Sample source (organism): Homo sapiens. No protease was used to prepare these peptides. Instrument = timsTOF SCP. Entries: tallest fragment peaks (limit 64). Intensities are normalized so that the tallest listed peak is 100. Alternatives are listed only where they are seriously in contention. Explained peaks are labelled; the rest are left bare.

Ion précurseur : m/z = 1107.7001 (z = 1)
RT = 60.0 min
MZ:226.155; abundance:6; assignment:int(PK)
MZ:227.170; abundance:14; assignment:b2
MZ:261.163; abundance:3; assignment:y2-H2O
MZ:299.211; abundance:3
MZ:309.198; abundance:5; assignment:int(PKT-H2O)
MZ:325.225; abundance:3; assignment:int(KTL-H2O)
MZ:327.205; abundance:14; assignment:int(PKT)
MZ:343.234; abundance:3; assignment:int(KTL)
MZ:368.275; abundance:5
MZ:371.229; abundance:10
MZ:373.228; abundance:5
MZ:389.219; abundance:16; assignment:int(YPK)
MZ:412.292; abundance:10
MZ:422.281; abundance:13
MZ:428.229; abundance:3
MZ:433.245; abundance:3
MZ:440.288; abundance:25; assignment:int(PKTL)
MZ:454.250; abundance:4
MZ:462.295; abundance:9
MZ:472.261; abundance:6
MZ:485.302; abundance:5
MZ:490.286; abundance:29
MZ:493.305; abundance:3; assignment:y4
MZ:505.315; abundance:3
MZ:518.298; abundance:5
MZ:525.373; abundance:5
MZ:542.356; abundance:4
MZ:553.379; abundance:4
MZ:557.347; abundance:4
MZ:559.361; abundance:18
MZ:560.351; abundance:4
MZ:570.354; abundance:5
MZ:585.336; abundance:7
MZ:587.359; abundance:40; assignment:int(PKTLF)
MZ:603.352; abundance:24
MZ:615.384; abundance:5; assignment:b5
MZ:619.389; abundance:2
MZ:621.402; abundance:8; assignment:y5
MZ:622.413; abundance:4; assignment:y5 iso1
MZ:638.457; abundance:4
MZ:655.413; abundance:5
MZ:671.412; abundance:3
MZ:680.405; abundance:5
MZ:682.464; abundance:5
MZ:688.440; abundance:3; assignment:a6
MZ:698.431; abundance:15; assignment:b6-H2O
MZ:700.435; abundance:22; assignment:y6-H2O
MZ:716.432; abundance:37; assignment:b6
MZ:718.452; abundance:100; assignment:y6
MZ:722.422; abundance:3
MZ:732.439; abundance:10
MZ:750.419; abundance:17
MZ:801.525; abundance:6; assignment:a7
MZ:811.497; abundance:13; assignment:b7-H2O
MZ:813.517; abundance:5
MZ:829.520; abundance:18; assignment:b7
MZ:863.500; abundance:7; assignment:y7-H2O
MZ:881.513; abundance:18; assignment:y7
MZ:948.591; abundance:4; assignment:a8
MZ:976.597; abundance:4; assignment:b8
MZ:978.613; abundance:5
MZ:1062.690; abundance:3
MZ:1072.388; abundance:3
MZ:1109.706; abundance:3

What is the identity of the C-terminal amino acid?
Leucine or isoleucine, symbol L/I.

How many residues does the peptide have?
A total of 9 residues.

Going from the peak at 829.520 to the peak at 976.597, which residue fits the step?
Measured gap 147.077 versus residue mass 147.068: a match to phenylalanine (F).

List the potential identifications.
ILYPKTLFL
ID confidence: 0.99
Not ruled out: none

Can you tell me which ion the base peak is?
The peak at m/z 718.452 comes from y6, that is, the last 6 residues (PKTLFL), charge 1+.

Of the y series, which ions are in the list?
y4, y5, y6 and y7.

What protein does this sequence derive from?
Protein phosphatase 3 catalytic subunit alpha (PPP3CA, Q08209), residues 138 to 146.

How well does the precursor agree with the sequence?
From the calculated m/z, 1107.6812, an error of +17.0 ppm follows.